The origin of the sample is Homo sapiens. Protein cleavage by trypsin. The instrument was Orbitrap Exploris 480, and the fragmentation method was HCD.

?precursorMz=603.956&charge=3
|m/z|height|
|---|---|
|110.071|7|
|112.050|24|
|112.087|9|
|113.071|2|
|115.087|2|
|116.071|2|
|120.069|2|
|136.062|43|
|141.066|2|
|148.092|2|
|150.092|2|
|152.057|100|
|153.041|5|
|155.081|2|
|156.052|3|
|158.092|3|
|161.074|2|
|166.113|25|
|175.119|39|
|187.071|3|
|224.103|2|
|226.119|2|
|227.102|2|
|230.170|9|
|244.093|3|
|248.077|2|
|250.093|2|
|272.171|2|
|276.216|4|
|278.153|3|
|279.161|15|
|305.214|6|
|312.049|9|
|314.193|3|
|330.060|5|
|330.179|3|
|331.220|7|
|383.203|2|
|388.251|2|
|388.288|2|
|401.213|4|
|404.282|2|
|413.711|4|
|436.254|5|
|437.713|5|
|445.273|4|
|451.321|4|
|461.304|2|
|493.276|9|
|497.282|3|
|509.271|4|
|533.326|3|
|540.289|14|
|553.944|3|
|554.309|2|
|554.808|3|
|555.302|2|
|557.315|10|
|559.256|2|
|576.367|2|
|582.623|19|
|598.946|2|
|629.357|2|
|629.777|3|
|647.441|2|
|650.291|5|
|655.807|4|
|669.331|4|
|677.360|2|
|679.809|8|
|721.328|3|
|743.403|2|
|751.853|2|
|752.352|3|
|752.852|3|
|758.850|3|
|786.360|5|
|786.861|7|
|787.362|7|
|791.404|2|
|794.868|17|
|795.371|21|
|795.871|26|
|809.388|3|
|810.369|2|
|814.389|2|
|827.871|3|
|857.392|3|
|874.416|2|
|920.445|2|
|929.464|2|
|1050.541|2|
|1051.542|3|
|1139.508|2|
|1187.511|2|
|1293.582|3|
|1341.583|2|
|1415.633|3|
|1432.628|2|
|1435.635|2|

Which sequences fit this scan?
(tmtpro)-M(ox)GPSGGEGMEPERR (prob. 99%)

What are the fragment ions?
175.119 -> y1; 166.113 -> y2^2; 582.623 -> p-64^3; 279.161 -> y4^2; 540.289 -> y4-17; 557.315 -> y4; 112.087 -> imm(R-17); 679.809 -> y13^2; 331.220 -> y2; 305.214 -> tag ion; 437.713 -> y7^2; 669.331 -> y5-17; 509.271 -> b2; 445.273 -> b2-64; 314.193 -> y2-17; 1415.633 -> b12-64; 158.092 -> y1-17; 244.093 -> int. GGE; 857.392 -> y7-17; 874.416 -> y7; 559.256 -> y10^2; 1187.511 -> y11-17; 1341.583 -> y13-17; 929.464 -> b8-64; 629.357 -> b4-64; 743.403 -> b6-64; 383.203 -> int. PER

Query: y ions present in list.
y1, y2, y4, y7, y10 and y13.